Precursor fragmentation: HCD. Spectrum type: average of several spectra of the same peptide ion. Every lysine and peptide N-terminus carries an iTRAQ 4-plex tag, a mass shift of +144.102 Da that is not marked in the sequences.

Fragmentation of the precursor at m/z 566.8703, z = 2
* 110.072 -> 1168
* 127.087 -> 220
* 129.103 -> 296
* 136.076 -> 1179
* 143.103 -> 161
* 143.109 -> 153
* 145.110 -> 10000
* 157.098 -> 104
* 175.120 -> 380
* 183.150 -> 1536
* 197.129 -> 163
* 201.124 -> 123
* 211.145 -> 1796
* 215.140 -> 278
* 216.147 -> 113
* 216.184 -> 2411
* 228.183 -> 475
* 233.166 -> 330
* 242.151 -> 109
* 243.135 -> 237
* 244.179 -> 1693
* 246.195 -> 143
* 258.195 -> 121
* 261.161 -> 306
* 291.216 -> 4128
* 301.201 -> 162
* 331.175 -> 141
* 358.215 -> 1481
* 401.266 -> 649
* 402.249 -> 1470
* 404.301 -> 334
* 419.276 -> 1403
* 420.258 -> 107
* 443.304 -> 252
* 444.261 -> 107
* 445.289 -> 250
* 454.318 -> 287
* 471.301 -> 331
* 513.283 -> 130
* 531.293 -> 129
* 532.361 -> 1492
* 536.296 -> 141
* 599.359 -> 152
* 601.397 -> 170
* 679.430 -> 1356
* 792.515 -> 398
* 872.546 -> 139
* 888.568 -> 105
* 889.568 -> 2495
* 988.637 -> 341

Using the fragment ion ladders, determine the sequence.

Since the precursor at m/z 566.8703 has charge 2+, its neutral mass is 1131.726 Da.

Series: y; read from: C-terminus; start: water plus a proton (19.018):
y1 291.216: +272.198 = K(+144.10)
y2 419.276: +128.060 = Q
y3 532.361: +113.085 = L/I
y4 679.430: +147.069 = F
y5 792.515: +113.085 = L/I
y6 889.568: +97.053 = P
Subtracting the last y ion from MH+: 243.17 = V with the terminal +144.10

Series: b; read from: N-terminus; start: a proton (1.007):
b1 244.179: +243.172 = V with the terminal +144.10
b3 454.318: +210.139 = a gap that may be L/I + P (this step gives no order)

Record: peptide VPLFLQK, matched; mass 1131.726 Da, calculated. The steps do not tell L from I, so the letters chosen there are not shown by the ladders.

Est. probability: 99%
Explained peaks: tag ion at 145.110, int PL-CO at 183.150, int PL at 211.145, a_1+ at 216.184, int LF-CO at 233.166, int LQ at 242.151, b_1+ at 244.179, int LF at 261.161, y_1+ at 291.216, int PLF at 358.215, y_2-H2O+ at 401.266, y_2-NH3+ at 402.249, y_2+ at 419.276, y_6++ at 445.289, b_3+ at 454.318, int PLFL at 471.301, y_3+ at 532.361, int PLFLQ at 599.359, y_4+ at 679.430, y_5+ at 792.515, y_6-NH3+ at 872.546, y_6+ at 889.568